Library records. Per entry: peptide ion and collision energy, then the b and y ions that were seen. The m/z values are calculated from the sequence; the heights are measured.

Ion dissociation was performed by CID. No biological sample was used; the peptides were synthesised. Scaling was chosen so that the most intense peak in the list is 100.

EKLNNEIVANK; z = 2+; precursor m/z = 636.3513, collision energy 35
1014.558|100 y9
901.474|71 y8
332.193|57 y3
431.261|57 y4
571.830|43 y10++
544.345|29 y5
787.431|29 y7
261.156|21 y2
371.229|21 b3
673.388|21 y6
940.510|21 b8
841.441|14 b7
1011.547|14 b9
1125.590|14 b10

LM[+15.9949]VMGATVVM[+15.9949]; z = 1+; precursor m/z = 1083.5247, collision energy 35
819.410|100 b8
918.479|66 b9
720.342|26 b7
593.296|20 y6
724.337|20 y7
619.294|16 b6
823.405|16 y8
465.238|8 y4
360.195|4 b3
536.275|4 y5
491.236|2 b4

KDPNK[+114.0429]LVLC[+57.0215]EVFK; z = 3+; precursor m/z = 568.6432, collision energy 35
730.900|100 y11++
795.407|77 y6
455.225|68 b4
511.803|58 b8++
682.323|46 y5
894.475|41 y7
779.408|26 b12++
697.363|24 b5
705.874|23 b11++
398.207|19 y6++
405.727|19 b6++
522.292|19 y4
447.741|17 y7++
504.283|15 y8++
810.447|15 b6
244.129|14 b2
788.414|14 y12++
261.650|13 y4++
294.181|10 y2
341.182|10 b3
656.340|10 b10++
909.515|10 b7
341.665|9 y5++
591.819|9 b9++
393.250|8 y3
349.185|6 b5++
228.116|4 b4++
625.352|4 y9++
1007.559|4 y8
1022.599|4 b8
197.128|2 y3++
171.095|1 b3++

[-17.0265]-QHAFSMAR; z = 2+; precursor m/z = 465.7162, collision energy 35
611.297|100 y5
682.334|100 y6
320.135|98 b3
249.098|97 b2
377.197|28 y3
175.119|16 y1
246.156|16 y2
554.236|11 b5
410.200|6 y7++
756.313|6 b7
378.660|5 b7++
685.276|3 b6

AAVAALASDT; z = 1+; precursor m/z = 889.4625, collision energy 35
770.404|100 b9
568.345|46 b7
497.308|30 b6
655.377|28 b8
577.283|7 y6
506.246|5 y5
384.224|4 b5
648.320|4 y7
747.388|3 y8
818.425|3 y9
313.187|2 b4